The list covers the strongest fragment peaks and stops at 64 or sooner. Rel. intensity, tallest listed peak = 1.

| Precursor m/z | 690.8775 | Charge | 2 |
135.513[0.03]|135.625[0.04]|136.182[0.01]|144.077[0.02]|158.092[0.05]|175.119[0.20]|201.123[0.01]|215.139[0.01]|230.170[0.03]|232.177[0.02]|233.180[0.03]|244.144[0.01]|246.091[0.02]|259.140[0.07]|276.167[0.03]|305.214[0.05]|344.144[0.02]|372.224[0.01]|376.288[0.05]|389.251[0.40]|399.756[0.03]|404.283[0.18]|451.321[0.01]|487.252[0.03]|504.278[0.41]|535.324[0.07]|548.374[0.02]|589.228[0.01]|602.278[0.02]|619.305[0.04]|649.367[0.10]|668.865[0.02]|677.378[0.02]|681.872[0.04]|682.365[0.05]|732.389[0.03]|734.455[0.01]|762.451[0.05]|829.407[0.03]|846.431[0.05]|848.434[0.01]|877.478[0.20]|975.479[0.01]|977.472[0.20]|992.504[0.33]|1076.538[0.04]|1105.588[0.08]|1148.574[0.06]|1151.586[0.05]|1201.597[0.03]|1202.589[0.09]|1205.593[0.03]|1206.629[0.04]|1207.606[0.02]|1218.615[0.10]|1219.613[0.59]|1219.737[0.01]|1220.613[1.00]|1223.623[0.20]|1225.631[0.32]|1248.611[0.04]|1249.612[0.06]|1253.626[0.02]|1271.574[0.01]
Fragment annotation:
mz,ion
175.119,y1 +R
276.167,y2 +T
389.251,y3 +L
504.278,y4 +D
619.305,y5 +D
732.389,y6 +L
846.431,y7 +N
977.472,y8 +M
404.283,b1 +[TMTpro]-V
535.324,b2 +M
649.367,b3 +N
762.451,b4 +L
877.478,b5 +D
992.504,b6 +D
1105.588,b7 +L
1206.629,b8 +T
158.092,y1-NH3
259.140,y2-NH3
372.224,y3-NH3
487.252,y4-NH3
602.278,y5-NH3
829.407,y7-NH3
975.479,b6-NH3
376.288,a1
734.455,a4
681.872,prec-H2O++
682.365,prec-NH3++
215.139,LT internal
246.091,MN internal
344.144,LDD internal
305.214,tag ion
Candidate: [TMTpro]-VMNLDDLTR
Estimated probability: 0.99
Alternative assignments: none
Modified residues: a TMTpro tag on the N-terminus
Molecular formula: C52[13C]7H102N14[15N]2O19S
Calculated mass: 1379.7403 Da
Bonds covered: 8 of 8
Protein match: Guanylate cyclase soluble subunit beta-1 (Gucy1b1, O54865)
Residues: 327-335
Species: Mus musculus
Precursor neutral mass: 1379.740 Da
Termini: one end was not made by the enzyme
Stretches of unproven order: none

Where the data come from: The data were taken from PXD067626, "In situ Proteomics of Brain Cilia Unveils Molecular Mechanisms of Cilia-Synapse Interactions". Taxon: Mus musculus. Recorded for this sample: extract: streptavidin-enriched biotinylated proteins; fraction: fraction 6. Proteolysis was carried out with trypsin. Acquired with HCD fragmentation.